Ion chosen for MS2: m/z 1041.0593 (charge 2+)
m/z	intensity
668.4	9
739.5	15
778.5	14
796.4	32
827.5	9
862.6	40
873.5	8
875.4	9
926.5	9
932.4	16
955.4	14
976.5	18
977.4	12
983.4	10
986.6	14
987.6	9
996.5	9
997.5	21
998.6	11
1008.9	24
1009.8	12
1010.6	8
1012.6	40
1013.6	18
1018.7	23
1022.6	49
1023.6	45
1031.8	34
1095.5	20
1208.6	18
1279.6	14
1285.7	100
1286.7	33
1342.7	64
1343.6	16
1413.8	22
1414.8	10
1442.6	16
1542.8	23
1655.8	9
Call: ALLQIEAGPPESAESTNILK
Estimated probability: 0.90
Share of listed intensity explained: 45%
Bond coverage: 6 of 19
Observed mass: 2080.104 Da
Specificity: one end was not made by the enzyme
Peak identities: [(668.4, "b6+"), (739.5, "b7+"), (778.5, "b8-H2O+"), (796.4, "b8+"), (875.4, "y8+"), (1031.8, "p-H2O++"), (1285.7, "y12+"), (1286.7, "y12+ isotope"), (1342.7, "y13+"), (1343.6, "y13+ isotope"), (1413.8, "y14+"), (1414.8, "y14+ isotope"), (1542.8, "y15+"), (1655.8, "y16+")]

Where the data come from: Sample details: run type: standard; material: synthetic tryptic peptide pool. Recorded with CID fragmentation (instrument: Orbitrap Fusion ETD). Fragments were measured at unit resolution, so match them within 0.5 m/z. Sample: chemically synthesised peptides.